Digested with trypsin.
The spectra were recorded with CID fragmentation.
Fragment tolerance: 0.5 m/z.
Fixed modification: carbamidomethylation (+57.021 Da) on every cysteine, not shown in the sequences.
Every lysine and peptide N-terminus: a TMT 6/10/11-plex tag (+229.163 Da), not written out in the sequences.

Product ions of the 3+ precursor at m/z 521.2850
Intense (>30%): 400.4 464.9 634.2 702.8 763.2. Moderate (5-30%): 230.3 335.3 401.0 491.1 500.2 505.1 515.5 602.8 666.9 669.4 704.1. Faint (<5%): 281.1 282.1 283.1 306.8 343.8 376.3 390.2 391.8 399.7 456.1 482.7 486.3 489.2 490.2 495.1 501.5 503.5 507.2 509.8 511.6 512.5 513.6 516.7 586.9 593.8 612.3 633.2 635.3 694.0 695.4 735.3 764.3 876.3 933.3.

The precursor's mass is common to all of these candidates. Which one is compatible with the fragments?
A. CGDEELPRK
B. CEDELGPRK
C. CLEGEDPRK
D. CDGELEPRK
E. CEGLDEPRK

(B)

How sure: secure
Ions assigned: y5 2+ at 400.4 | y6 2+ at 464.9 | b3 at 634.2 | b4 at 763.2 | y1 at 376.3 | b3 iso1 at 635.3 | b4 iso1 at 764.3 | b5 at 876.3